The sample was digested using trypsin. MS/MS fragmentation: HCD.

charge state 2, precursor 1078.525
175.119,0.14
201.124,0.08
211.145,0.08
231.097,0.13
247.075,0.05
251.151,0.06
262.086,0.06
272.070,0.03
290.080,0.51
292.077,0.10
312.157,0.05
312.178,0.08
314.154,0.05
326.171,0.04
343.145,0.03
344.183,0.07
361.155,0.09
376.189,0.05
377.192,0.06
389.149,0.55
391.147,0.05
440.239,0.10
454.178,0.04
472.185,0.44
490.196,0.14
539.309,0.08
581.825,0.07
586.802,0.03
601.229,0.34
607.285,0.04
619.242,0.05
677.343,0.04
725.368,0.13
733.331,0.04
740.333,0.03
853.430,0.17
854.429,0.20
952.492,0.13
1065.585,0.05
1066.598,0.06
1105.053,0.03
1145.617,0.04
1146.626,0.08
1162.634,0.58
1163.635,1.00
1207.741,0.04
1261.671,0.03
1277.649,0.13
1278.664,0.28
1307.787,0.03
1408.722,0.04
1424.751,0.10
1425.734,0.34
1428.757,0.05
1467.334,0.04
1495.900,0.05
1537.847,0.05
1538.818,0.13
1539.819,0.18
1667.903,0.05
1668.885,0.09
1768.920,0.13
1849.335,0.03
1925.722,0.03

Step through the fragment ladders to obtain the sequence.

The precursor at m/z 1078.525, charge 2+, has a neutral mass of 2155.035 Da.

y series | from C-terminus | start H2O + H+ (19.018):
y1 175.119: +156.101 = R
y2 312.178: +137.059 = H
y3 440.239: +128.061 = Q
y4 539.309: +99.070 = V
y6 725.368: +186.059 = perhaps A + D, or E + G (order unknown)
y7 853.430: +128.062 = Q
y8 952.492: +99.062 = V
y9 1065.585: +113.093 = L/I
y10 1162.634: +97.049 = P
y11 1277.649: +115.015 = D
What is left from the last y ion to MH+: 878.39 = a stretch of undetermined residues

b ions, from the N-terminus, starting at a proton (1.007):
b2 290.080: +289.073 = perhaps C(+57.02) + E (order unknown)
b3 389.149: +99.069 = V
b4 490.196: +101.047 = T
b5 619.242: +129.046 = E

Across the two ladders, b 619.242 to the complement of y 1277.649: 260.16 = perhaps F + L/I (order unknown)

Together the steps give <289.073>VTE<260.16>DPLVQ<186.059>VQHR, with each open stretch written as its mass. L is written for L/I.

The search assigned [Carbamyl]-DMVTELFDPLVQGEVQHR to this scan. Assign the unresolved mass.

[Carbamyl]-DM weighs 289.073, for the gap of 289.073.
LF weighs 260.152, for the gap of 260.16.
GE weighs 186.064, for the gap of 186.059.
Calculated mass 2155.037 Da; observed 2155.035 Da.

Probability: 0.99
Explained peaks: y1 at 175.119; int VT at 201.124; int PL at 211.145; int TE at 231.097; a2 at 262.086; b2-H2O at 272.070; b2 at 290.080; y2 at 312.178; int DPL at 326.171; int TEL at 344.183; a3 at 361.155; int LFD at 376.189; b3 at 389.149; y3 at 440.239; b4-H2O at 472.185; b4 at 490.196; y4 at 539.309; y10 2+ at 581.825; b5-H2O at 601.229; b5 at 619.242; y6 at 725.368; y7 at 853.430; y8 at 952.492; y9 at 1065.585; y9 isotope at 1066.598; y10-NH3 at 1145.617; y10 at 1162.634; y11 at 1277.649; y12 at 1424.751